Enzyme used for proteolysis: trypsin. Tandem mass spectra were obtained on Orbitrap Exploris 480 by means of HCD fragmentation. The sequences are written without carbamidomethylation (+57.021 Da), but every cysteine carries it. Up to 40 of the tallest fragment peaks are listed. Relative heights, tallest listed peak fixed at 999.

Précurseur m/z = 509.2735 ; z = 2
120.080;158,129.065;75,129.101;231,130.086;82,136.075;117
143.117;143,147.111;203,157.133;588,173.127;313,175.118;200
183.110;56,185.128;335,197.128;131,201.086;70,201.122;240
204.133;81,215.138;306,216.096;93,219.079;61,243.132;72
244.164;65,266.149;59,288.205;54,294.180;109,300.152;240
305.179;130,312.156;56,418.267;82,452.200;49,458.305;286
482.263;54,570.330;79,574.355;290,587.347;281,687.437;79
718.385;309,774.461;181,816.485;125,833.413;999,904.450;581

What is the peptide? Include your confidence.
LADMEGLLR (prob. 99%)

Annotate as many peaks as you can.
[(157.133, "a2"), (175.118, "y1"), (185.128, "b2"), (288.205, "y2"), (294.180, "y5^2+"), (300.152, "b3"), (458.305, "y4"), (587.347, "y5"), (718.385, "y6"), (833.413, "y7"), (904.450, "y8")]

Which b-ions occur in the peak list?
b2 and b3.

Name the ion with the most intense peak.
It is y7 at m/z 833.413: the last 7 residues (DMEGLLR), charge 1+.

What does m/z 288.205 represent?
The identity of the m/z 288.205 peak is y2: the last 2 residues (LR), charge 1+.

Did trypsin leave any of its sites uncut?
Zero missed sites.